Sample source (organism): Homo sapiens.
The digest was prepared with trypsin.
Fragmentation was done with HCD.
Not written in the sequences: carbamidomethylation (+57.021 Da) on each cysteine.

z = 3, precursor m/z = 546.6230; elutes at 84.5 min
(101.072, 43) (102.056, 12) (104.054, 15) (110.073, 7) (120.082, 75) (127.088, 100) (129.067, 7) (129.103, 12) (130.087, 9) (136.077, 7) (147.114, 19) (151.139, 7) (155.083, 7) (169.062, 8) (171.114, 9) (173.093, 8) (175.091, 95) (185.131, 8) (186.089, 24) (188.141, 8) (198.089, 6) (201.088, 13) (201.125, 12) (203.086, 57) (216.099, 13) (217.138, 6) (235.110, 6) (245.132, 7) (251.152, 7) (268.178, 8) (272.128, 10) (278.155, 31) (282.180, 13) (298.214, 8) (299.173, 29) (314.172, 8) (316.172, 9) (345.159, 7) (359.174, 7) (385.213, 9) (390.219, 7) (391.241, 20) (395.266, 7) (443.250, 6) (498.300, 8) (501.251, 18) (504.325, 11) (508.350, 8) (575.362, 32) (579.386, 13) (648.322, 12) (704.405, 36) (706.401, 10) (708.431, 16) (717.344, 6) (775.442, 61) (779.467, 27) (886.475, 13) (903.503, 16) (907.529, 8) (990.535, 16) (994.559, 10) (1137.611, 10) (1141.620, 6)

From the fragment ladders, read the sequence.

The precursor's neutral mass is 1636.847 Da, given m/z 546.6230 and charge 3+.

y series from the C-terminal end, starting value H2O + H+ (19.018):
y1 147.114: +128.096 = K
y2 278.155: +131.041 = M
y3 391.241: +113.086 = L/I
y4 504.325: +113.084 = L/I
y5 575.362: +71.037 = A
y6 704.405: +129.043 = E
y7 775.442: +71.037 = A
y8 903.503: +128.061 = Q
y9 990.535: +87.032 = S
y10 1137.611: +147.076 = F
From the final y ion to the full peptide (MH+): 500.24 = an open gap

b series, reading in from the N-terminus, initial value a proton (1.007):
b2 203.086: +202.079 = possibly A + M, or D + S, or T + T (order not shown)
b3 316.172: +113.086 = L/I
b5 501.251: +185.079 = possibly A + N, or G + Q (order not shown)
b6 648.322: +147.071 = F

The steps fix [202.079]L[185.079]FSQAEALLMK, where a mass stands for residues that they leave open. I and L are not distinguished.

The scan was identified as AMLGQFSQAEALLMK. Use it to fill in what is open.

202.079 Da is AM, whose residues add up to 202.078.
185.079 Da is GQ, whose residues add up to 185.080.
Calculated mass 1636.832 Da; observed 1636.847 Da.

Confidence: secure, 99%
Interpreted peaks: 101.07 is Q immonium, 102.06 is E immonium, 104.05 is M immonium, 120.08 is F immonium, 129.10 is y1-H2O, 130.09 is y1-NH3, 147.11 is y1, 171.11 is int(LG), 173.09 is int(AE-CO), 175.09 is a2, 185.13 is int(AL), 186.09 is int(GQ), 198.09 is int(SQ-H2O), 201.09 is int(AE), 203.09 is b2, 216.10 is int(SQ), 217.14 is int(ML-CO), 235.11 is int(FS), 245.13 is int(ML), 272.13 is int(AEA), 278.16 is y2, 298.21 is int(ALL), 299.17 is int(LGQ), 314.17 is int(EAL), 316.17 is b3, 385.21 is int(AEAL), 391.24 is y3, 443.25 is y8-H2O 2+, 501.25 is b5, 504.33 is y4, 575.36 is y5, 648.32 is b6, 704.41 is y6, 717.34 is b7-H2O, 775.44 is y7, 886.48 is y8-NH3, 903.50 is y8, 990.54 is y9, 1137.61 is y10